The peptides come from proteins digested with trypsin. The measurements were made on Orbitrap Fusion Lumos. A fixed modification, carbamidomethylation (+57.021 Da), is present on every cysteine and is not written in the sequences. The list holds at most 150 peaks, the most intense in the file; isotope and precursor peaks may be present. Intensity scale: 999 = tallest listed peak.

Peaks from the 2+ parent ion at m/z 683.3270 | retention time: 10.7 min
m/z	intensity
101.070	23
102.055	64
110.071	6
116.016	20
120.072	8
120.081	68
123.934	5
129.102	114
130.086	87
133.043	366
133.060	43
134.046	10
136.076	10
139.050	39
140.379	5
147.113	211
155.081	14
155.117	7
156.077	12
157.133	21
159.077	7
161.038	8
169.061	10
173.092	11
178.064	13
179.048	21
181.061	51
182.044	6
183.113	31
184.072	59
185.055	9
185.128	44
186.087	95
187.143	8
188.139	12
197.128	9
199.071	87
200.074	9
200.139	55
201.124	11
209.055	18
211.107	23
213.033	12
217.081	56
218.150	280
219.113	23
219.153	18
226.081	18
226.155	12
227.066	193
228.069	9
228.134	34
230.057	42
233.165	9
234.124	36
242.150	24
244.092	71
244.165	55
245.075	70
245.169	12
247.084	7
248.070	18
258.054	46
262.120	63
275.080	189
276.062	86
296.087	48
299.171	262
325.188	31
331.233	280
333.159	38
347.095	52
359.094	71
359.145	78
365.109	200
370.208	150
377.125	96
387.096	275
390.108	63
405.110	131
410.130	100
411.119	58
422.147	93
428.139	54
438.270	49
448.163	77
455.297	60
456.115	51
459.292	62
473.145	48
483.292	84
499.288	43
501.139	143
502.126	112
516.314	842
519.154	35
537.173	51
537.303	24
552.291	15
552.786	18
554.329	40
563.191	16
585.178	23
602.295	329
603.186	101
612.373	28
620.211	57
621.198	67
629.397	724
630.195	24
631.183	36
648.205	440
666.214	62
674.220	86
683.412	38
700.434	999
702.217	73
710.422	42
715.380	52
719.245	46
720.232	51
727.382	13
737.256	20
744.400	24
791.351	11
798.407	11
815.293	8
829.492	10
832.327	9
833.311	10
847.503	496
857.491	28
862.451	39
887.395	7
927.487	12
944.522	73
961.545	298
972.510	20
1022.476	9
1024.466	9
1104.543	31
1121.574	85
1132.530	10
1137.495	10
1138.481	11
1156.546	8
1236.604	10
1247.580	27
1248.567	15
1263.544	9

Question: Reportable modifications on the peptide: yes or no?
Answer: Modifications to report: none.

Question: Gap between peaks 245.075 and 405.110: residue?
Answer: The spacing of 160.035 matches cysteine (C) with carbamidomethylation, whose residue mass is 160.031.

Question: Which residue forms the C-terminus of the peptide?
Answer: The residue is lysine (K).

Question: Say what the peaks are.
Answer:
m/z 147.113: y1
m/z 218.150: y2
m/z 331.233: y3
m/z 459.292: y4
m/z 516.314: y5
m/z 629.397: y6
m/z 700.434: y7
m/z 847.503: y8
m/z 961.545: y9
m/z 1121.574: y10
m/z 1236.604: y11
m/z 245.075: b2
m/z 405.110: b3
m/z 519.154: b4
m/z 666.214: b5
m/z 737.256: b6
m/z 129.102: y1-H2O
m/z 130.086: y1-NH3
m/z 200.139: y2-H2O
m/z 201.124: y2-NH3
m/z 499.288: y5-NH3
m/z 612.373: y6-NH3
m/z 944.522: y9-NH3
m/z 1104.543: y10-NH3
m/z 227.066: b2-H2O
m/z 387.096: b3-H2O
m/z 501.139: b4-H2O
m/z 502.126: b4-NH3
m/z 648.205: b5-H2O
m/z 719.245: b6-H2O
m/z 720.232: b6-NH3
m/z 832.327: b7-H2O
m/z 833.311: b7-NH3
m/z 102.055: a1
m/z 217.081: a2
m/z 157.133: int(AL-CO)
m/z 185.128: int(AL)
m/z 186.087: int(GQ)
m/z 219.113: int(FA)
m/z 234.124: int(NF-CO)
m/z 242.150: int(QL)
m/z 247.084: int(CN-CO)
m/z 248.070: int(DC-CO)
m/z 262.120: int(NF)
m/z 275.080: int(CN)
m/z 276.062: int(DC)
m/z 299.171: int(LGQ)
m/z 370.208: int(ALGQ)
m/z 390.108: int(DCN)
m/z 422.147: int(CNF)
m/z 537.173: int(DCNF)
m/z 101.070: imm. Q
m/z 120.081: imm. F
m/z 133.043: imm. C(cam)
m/z 134.046: imm. C(cam)+i
m/z 219.153: y2+i
m/z 228.069: b2-H2O+i

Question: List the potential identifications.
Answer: {"EDCNFALGQLAK": 0.99}

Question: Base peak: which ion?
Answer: Identity of m/z 700.434: y7 - the last 7 residues (ALGQLAK), charge 1+.

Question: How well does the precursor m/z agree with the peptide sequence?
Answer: The error is 0.0 ppm, given a calculated m/z of 683.3270.

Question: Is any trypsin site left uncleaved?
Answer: No, none.

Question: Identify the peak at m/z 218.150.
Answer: Assignment for m/z 218.150: y2, i.e. the last 2 residues (AK), charge 1+.